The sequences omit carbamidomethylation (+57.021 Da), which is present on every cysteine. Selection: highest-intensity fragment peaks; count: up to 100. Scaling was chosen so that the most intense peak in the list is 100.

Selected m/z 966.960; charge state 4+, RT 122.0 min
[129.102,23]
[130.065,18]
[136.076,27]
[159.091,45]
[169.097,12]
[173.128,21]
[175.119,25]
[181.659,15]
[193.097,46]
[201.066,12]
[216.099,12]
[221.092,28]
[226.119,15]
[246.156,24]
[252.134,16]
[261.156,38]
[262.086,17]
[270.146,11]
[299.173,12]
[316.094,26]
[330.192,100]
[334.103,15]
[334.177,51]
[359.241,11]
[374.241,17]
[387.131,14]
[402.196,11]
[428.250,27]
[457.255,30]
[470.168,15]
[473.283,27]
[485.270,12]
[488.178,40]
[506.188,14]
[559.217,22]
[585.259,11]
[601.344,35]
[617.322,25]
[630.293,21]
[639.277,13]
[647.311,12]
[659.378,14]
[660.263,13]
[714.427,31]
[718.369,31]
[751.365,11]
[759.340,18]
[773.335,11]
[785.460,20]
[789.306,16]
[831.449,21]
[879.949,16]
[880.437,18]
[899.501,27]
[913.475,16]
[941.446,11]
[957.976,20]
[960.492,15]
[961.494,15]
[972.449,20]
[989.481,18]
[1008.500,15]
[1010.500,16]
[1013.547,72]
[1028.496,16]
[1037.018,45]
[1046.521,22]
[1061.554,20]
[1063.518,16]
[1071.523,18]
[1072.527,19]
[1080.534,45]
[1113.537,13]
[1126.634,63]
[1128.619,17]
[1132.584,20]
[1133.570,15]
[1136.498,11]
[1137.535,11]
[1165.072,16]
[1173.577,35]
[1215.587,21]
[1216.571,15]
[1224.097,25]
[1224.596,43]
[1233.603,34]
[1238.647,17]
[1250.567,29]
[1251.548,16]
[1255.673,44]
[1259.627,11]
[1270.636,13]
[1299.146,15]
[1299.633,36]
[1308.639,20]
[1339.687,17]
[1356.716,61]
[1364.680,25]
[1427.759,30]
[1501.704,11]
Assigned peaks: 261.156: y2 +NK, 374.241: y3 +L, 617.322: y5 +NE, 718.369: y6 +T, 831.449: y7 +I, 960.492: y8 +E, 1061.554: y9 +T, 1132.584: y10 +A, 1364.680: y12 +MT, 1501.704: y13 +H, 751.365: y13^2, 879.949: y16^2 +VAS, 957.976: y18^2 +GV, 1008.500: y19^2 +T, 1037.018: y20^2 +G, 1080.534: y21^2 +S, 1173.577: y22^2 +W, 1224.097: y23^2 +T, 1259.627: y24^2 +A, 1215.587: y34^3, 221.092: b2 +GY, 334.177: b3 +L, 647.311: b6 +ANQ, 989.481: b9 +ENV, 1136.498: b10 +M(+15.99), 1250.567: b11 +N, 129.102: y1-H2O, 485.270: y4-H2O, 1028.496: y20-NH3^2, 1071.523: y21-H2O^2, 1165.072: y22-NH3^2, 1299.146: y25-H2O^2, 1299.633: y25-NH3^2, 630.293: b6-NH3, 759.340: b7-NH3, 972.449: b9-NH3, 193.097: a2, 216.099: int. GTG, 252.134: int. PAT-H2O, 270.146: int. PAT, 299.173: int. LAN, 136.076: immonium Y, 159.091: immonium W, 961.494: y8 isotope, 1224.596: y23^2 isotope
Putative peptide: GYLANQENVM(+15.99)NPATWSGTGVVASHMTATEITNELNK
Estimated confidence: 0.99
Intensity explained: 45%
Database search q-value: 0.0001
Order not shown by the fragments: G1-Y2, A4-Q6, E7-V9, G19-V20, V21-S23, M25-T26, N32-E33, N35-K36

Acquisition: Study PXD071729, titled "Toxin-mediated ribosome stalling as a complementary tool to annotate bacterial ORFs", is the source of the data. The sample derives from Mycobacterium tuberculosis H37Rv. Enzymatic digestion was performed using trypsin. MS/MS acquired on Orbitrap Eclipse.